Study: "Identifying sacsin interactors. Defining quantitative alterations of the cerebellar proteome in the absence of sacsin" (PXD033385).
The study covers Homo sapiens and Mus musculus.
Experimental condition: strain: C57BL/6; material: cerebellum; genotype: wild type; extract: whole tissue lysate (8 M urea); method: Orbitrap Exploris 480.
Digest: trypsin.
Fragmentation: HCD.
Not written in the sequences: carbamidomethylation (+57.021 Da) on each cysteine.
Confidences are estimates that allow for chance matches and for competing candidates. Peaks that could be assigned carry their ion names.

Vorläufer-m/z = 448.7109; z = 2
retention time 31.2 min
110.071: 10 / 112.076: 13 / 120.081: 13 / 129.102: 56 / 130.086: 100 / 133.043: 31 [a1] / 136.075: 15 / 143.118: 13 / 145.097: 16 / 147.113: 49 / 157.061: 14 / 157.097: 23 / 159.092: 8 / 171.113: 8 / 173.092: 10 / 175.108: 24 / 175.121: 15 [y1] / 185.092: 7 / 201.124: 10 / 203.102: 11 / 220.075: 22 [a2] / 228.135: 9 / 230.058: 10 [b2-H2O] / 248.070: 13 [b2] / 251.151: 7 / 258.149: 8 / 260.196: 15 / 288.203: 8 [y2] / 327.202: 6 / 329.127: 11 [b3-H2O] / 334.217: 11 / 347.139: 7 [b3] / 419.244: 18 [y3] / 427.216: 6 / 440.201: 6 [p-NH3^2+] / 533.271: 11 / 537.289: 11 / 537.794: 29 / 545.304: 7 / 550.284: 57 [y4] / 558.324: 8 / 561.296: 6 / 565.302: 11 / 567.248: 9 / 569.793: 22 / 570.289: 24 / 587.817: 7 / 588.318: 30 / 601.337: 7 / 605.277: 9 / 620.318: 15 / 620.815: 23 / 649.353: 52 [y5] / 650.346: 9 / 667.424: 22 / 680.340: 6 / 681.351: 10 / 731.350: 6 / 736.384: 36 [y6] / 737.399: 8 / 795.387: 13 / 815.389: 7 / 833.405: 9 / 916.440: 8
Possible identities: {"CSVMMIR": 0.99}
Modifications: only the fixed ones
Theoretical neutral mass: 895.4078 Da
Error: -0.6 ppm
Explained intensity: 27%
Bonds covered: 6 of 6
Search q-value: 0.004